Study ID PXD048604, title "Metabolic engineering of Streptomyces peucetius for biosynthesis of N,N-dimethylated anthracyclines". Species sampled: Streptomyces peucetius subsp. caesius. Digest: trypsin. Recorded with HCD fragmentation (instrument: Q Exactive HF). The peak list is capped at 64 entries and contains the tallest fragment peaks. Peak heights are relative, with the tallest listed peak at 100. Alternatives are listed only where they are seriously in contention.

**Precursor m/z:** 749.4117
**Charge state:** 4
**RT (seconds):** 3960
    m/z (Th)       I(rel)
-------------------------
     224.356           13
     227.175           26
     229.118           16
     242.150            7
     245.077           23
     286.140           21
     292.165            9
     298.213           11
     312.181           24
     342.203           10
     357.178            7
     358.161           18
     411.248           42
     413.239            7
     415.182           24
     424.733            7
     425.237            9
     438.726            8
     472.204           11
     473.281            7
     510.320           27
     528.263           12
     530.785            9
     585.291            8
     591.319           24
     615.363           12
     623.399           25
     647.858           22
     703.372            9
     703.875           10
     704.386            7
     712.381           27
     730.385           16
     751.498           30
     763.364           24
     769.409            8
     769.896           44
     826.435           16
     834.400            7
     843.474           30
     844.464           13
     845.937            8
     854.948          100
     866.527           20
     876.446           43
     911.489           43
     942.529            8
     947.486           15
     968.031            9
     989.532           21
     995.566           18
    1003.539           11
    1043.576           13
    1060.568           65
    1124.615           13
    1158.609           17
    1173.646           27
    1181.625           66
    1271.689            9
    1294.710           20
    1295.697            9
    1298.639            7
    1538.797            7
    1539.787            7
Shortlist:
* YKDLQDIIAILGIDELGEEDKLVVHR 0.99
PTMs: none; Formula: C134H220N34O43; Explained intensity: 81%; Bond coverage: 20 of 25; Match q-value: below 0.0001; Protein: ATP synthase subunit beta (atpD, A0ABY6IBQ4); Species: Streptomyces peucetius; Order not fixed by the main ion series: Y1-K2, D3-D6, H25-R26
Fragment assignments:
227.175 internal-II
229.118 internal-DL
242.150 internal-LQ
245.077 internal-DE
286.140 internal-GID
292.165 b2
298.213 internal-IIA
312.181 y2
342.203 internal-DII
357.178 internal-DLQ
358.161 internal-IDE
411.248 y3
413.239 internal-DIIA
415.182 internal-GIDE
438.726 b7²⁺
472.204 internal-DLQD
510.320 y4
530.785 b9²⁺
591.319 y10²⁺
623.399 y5
647.858 y11²⁺
703.372 y12-H2O²⁺
703.875 y12-NH3²⁺
712.381 y12²⁺
751.498 y6
763.364 b6
769.896 y13²⁺
826.435 y14²⁺
845.937 y15-H2O²⁺
854.948 y15²⁺
866.527 y7
876.446 b7
911.489 y16²⁺
968.031 y17²⁺
989.532 b8
995.566 y8
1003.539 y18²⁺
1060.568 b9
1124.615 y9
1173.646 b10
1181.625 y10
1294.710 y11
1538.797 y13